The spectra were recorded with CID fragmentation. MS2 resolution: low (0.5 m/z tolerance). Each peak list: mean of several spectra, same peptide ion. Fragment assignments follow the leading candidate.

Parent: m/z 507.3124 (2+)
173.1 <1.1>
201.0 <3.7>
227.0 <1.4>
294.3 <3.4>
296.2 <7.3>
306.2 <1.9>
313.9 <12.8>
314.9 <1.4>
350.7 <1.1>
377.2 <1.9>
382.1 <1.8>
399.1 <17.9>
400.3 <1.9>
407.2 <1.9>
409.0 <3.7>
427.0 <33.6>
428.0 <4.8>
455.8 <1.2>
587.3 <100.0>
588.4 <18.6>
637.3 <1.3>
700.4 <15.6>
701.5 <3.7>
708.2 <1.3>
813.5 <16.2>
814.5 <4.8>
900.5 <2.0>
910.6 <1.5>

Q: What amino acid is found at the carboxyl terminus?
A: Arginine, i.e. R.

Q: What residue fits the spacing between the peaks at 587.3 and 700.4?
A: It works out to 113.1, which fits leucine or isoleucine (L/I) (residue mass 113.1).

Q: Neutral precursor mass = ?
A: Take the m/z, subtract 1.00728, multiply what remains by 2, and you get 1012.610 Da.

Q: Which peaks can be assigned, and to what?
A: 377.2 y3; 587.3 y5; 294.3 y5(2+); 700.4 y6; 813.5 y7; 900.5 y8; 201.0 b2; 313.9 b3; 427.0 b4; 296.2 b3-H2O; 428.0 b4 isotope; 588.4 y5 isotope; 701.5 y6 isotope; 814.5 y7 isotope

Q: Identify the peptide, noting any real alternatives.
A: {"LSLLPLAMR": "very strong, 99%"}

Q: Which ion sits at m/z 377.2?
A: You are looking at y3 at m/z 377.2, which corresponds to the last 3 residues (AMR), charge 1+.

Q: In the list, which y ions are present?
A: y3, y5, y6, y7 and y8.